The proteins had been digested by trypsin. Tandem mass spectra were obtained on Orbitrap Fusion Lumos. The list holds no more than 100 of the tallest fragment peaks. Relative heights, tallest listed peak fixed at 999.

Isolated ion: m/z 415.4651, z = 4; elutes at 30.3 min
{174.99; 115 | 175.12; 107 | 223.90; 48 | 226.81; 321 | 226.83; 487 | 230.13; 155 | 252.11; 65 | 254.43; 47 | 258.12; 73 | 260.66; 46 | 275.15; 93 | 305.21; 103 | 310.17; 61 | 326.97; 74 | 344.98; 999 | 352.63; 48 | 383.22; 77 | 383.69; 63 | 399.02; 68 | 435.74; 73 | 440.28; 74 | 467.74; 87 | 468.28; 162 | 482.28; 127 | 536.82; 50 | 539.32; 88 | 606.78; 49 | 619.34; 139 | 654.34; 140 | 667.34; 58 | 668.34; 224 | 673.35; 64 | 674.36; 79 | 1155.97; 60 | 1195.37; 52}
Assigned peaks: 175.12: y1; 305.21: whole tag; 310.17: y5²⁺; 383.22: y3; 383.69: y6²⁺; 435.74: y8-CH4SO²⁺; 440.28: a1; 467.74: y8²⁺; 468.28: b1; 482.28: y4; 539.32: b2; 619.34: y5; 654.34: b3
Likeliest peptide: [TMTpro]-YADAPAM[Oxidation]HVAHR
Confidence in the match: secure
Elemental formula: C66[13C]7H112N20[15N]2O20S
Matched intensity: 28%
Backbone bonds with an ion: 9 of 11
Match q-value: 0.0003
Precursor neutral mass: 1657.831 Da
Order taken from the database: P5-A6, A10-H11